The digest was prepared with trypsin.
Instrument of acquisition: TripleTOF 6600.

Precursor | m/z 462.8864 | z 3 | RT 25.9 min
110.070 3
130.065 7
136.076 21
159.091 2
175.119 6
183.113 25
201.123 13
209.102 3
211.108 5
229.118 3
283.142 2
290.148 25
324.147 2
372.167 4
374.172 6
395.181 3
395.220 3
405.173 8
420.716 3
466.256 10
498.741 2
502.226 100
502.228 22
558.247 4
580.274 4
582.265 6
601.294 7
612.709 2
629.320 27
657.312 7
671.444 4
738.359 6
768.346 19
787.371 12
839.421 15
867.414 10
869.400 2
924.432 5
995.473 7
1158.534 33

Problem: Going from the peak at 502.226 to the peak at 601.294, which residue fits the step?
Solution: The difference is 99.068, which corresponds to valine (V), residue mass 99.068.

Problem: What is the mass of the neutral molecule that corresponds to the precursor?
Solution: A neutral mass of 1385.637 Da follows from (m/z − 1.00728) × 3.

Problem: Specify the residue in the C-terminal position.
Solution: Arginine, R.

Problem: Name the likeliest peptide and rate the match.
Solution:
  EVYAHWVPDDR, confident

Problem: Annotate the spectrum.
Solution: 110.07: imm. H, 136.08: imm. Y, 159.09: imm. W, 175.12: y1, 201.12: a2, 209.10: internal AH, 211.11: b2-H2O, 229.12: b2, 290.15: y2, 324.15: internal HW, 372.17: internal YAH, 374.17: b3-H2O, 395.18: internal AHW, 405.17: y3, 502.23: y4, 558.25: internal YAHW, 582.27: b5-H2O, 601.29: y5, 768.35: b6-H2O, 787.37: y6, 867.41: b7-H2O, 924.43: y7, 995.47: y8, 1158.53: y9

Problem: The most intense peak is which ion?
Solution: m/z 502.226 represents y4, namely the last 4 residues (PDDR), charge 1+.

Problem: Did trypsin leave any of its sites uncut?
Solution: Zero missed sites.

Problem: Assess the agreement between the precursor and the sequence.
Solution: Calc. m/z 462.8861, error +0.7 ppm.